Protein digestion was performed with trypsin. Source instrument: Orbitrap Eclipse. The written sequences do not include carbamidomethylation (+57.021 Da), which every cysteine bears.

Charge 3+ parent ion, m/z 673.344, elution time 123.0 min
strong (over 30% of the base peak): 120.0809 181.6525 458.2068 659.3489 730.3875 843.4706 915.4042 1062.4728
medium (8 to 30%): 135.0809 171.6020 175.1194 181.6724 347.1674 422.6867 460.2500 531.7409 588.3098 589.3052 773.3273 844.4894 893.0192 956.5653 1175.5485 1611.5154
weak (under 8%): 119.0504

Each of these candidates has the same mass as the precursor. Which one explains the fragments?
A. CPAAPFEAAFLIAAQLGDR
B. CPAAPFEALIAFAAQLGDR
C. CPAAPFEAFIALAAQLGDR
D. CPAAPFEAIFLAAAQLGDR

A
b and y ions that find a matching peak: 11 for A, 7 for B, 9 for C and 7 for D.

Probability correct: 98%
Peaks accounted for: 175.12 = y1; 347.17 = y3; 460.25 = y4; 588.31 = y5; 659.35 = y6; 730.39 = y7; 843.47 = y8; 773.33 = b7; 915.40 = b9; 1062.47 = b10; 1175.55 = b11; 120.08 = F immonium